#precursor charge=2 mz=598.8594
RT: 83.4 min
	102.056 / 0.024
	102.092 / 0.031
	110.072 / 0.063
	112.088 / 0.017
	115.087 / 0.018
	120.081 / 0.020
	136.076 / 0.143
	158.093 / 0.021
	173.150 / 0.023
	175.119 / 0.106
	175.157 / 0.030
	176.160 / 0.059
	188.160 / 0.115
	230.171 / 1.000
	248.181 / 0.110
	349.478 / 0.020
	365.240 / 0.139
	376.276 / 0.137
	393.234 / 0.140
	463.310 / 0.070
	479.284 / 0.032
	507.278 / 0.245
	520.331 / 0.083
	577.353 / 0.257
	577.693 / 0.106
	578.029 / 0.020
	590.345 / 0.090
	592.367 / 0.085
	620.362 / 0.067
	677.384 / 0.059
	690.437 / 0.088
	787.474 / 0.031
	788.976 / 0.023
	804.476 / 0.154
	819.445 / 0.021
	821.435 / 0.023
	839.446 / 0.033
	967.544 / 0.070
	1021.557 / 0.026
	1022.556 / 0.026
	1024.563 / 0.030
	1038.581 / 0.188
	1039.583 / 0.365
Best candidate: [TMT6plex]-YNLGGSK[TMT6plex], 99%
Molecular formula: C48[13C]8H91N11[15N]2O15; Calculated mass: 1195.6967 Da; Precursor mass error: +6.3 ppm; Matched intensity: 64%; Bonds covered: 6 of 6; Species: Homo sapiens; Specificity: one end was not made by the enzyme; Order not fixed by the main ion series: none
Peak labels:
m/z 136.076: imm. Y
m/z 230.171: whole tag
m/z 365.240: a1
m/z 376.276: y1
m/z 393.234: b1
m/z 463.310: y2
m/z 479.284: a2
m/z 507.278: b2
m/z 520.331: y3
m/z 577.353: y4
m/z 590.345: precursor-NH3++
m/z 592.367: a3
m/z 620.362: b3
m/z 677.384: b4
m/z 690.437: y5
m/z 804.476: y6
m/z 821.435: b6

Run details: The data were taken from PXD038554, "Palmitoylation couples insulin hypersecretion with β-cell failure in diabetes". The sample is from Mus musculus. Experimental condition: material: pancreatic islets; extract: acyl-RAC palmitoylated protein enrichment. The sample was digested using trypsin. For these measurements the instrument was Q Exactive HF.